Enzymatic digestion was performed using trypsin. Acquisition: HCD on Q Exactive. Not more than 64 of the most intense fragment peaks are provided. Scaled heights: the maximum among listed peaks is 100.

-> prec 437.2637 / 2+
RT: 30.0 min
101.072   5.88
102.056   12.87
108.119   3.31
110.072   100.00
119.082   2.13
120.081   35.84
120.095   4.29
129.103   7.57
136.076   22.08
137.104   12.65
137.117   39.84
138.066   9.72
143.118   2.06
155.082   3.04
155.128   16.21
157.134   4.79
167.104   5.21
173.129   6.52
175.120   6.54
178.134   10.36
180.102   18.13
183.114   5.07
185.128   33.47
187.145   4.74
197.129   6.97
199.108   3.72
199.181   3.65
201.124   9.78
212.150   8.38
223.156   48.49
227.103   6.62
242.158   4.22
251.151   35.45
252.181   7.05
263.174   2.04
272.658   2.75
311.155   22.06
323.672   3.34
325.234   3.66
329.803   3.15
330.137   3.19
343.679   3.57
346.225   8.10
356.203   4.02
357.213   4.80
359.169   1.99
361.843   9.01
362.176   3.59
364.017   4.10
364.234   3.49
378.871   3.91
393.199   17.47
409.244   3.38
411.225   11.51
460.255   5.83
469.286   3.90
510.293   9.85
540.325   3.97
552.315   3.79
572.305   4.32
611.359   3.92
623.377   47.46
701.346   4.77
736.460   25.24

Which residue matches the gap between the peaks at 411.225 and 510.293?
They sit 99.068 apart, and that matches valine (V) (residue mass 99.068).

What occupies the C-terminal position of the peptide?
Arginine, symbol R.

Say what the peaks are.
  102.056 imm. E
  110.072 imm. H
  185.128 y1
  197.129 int. VP
  199.108 int. PE-CO
  223.156 a2
  227.103 int. PE
  251.151 b2
  346.225 b3-H2O
  364.234 b3
  411.225 y3
  510.293 y4
  623.377 y5
  736.460 y6

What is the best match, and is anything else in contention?
HLLVPER(+10) (near certain, 99%)